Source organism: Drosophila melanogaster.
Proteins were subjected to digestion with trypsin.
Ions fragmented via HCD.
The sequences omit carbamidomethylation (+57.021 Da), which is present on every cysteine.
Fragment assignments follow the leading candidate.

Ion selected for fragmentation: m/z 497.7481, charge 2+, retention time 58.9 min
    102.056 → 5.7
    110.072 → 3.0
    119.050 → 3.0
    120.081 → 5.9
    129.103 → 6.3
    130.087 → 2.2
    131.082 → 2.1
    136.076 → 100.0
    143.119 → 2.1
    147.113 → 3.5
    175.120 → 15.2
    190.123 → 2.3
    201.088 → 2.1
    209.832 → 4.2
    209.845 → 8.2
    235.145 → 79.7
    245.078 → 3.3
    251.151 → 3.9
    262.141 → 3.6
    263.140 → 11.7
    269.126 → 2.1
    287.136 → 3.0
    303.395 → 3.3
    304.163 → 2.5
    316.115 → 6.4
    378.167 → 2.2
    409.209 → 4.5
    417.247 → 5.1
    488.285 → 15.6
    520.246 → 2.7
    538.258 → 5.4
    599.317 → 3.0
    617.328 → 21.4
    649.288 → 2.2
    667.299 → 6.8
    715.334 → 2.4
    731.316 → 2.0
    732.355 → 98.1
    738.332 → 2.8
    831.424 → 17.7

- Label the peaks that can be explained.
  immonium E 102.056, immonium Y 136.076, y1 175.120, int(EA) 201.088, a2 235.145, int(DE) 245.078, b2 263.140, y2-17 287.136, y2 304.163, int(DEA) 316.115, b3 378.167, y3 417.247, y4 488.285, y5-18 599.317, y5 617.328, y6-17 715.334, y6 732.355, y7 831.424

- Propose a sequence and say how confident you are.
  1) YVDEAIER (99%)

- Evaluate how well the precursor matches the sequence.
  Since the calculated m/z is 497.7456, the error works out to +4.9 ppm.

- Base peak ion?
  The signal at m/z 136.076 corresponds to immonium Y, namely the immonium ion of tyrosine.

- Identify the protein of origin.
  Probable cytochrome P450 12a5, mitochondrial (Cyp12a5, Q9VE01), residues 286 to 293; it is shared, with other genes numbering 1.